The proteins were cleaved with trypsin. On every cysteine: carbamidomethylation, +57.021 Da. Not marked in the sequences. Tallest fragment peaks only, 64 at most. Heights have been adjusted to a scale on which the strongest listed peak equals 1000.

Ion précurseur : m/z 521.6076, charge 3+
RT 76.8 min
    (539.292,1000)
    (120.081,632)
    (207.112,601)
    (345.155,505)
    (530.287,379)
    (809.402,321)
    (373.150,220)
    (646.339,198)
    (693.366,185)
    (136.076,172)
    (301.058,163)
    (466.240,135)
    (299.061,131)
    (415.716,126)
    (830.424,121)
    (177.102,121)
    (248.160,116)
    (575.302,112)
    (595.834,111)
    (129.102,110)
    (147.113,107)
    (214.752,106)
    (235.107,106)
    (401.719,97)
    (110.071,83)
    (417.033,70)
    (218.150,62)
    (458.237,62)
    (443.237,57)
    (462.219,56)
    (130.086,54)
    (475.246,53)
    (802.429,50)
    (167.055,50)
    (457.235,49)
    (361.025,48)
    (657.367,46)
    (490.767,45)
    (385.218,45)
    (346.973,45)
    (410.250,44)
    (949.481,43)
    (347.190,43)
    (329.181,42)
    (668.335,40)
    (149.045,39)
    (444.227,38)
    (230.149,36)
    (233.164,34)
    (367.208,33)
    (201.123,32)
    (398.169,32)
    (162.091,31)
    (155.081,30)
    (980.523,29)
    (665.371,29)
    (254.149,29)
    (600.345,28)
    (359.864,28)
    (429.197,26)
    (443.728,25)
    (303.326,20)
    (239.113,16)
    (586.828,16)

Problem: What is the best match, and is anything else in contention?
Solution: [Gln->pyro-Glu]-QGGFIPGVRPGEHTK
How sure: almost certain

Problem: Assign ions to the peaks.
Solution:
147.113	y1
248.160	y2
385.218	y3
668.335	y6
980.523	y9
490.767	y9²⁺
539.292	y10²⁺
595.834	y11²⁺
373.150	b4
129.102	y1-H2O
130.086	y1-NH3
230.149	y2-H2O
367.208	y3-H2O
530.287	y10-H2O²⁺
586.828	y11-H2O²⁺
345.155	a4
254.149	PGV internal
410.250	PGVR internal
110.071	immonium H
120.081	immonium F

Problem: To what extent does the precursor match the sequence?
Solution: The calculated m/z is 521.6073, so the error is +0.5 ppm.

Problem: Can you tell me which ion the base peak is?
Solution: The m/z 539.292 peak is y10²⁺, meaning the last 10 residues (PGVRPGEHTK), charge 2+.